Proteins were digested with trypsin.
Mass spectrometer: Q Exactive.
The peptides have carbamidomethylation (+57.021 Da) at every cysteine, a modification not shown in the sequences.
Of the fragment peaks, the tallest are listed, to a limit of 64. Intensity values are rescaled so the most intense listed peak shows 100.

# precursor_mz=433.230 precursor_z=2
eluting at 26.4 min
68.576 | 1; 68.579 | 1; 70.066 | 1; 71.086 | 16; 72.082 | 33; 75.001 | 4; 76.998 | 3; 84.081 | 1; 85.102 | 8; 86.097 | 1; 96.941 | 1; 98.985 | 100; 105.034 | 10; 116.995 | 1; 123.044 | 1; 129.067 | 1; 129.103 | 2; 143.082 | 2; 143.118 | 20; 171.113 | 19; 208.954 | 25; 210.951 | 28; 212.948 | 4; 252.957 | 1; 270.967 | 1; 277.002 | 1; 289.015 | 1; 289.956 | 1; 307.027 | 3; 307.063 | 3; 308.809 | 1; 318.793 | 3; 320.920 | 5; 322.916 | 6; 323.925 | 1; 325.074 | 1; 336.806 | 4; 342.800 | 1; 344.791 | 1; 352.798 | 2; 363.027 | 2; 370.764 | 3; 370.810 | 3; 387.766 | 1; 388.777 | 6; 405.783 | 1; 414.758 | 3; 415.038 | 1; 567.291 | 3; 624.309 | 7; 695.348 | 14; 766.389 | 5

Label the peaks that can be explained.
imm(V) 72.082
a2 143.118
b2 171.113
y5 567.291
y6 624.309
y7 695.348
y8 766.389

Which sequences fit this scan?
  VAAGGAYTR 0.99

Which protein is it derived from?
Uncharacterized protein (Tc00.1047053508909.30, Q4E1M1, Trypanosoma cruzi), residues 75 to 83; the same sequence is also encoded elsewhere (other genes: 1).

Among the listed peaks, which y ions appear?
y5, y6, y7 and y8.

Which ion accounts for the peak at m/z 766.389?
Ion y8 is the peak at m/z 766.389: the last 8 residues (AAGGAYTR), charge 1+.

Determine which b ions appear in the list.
b2.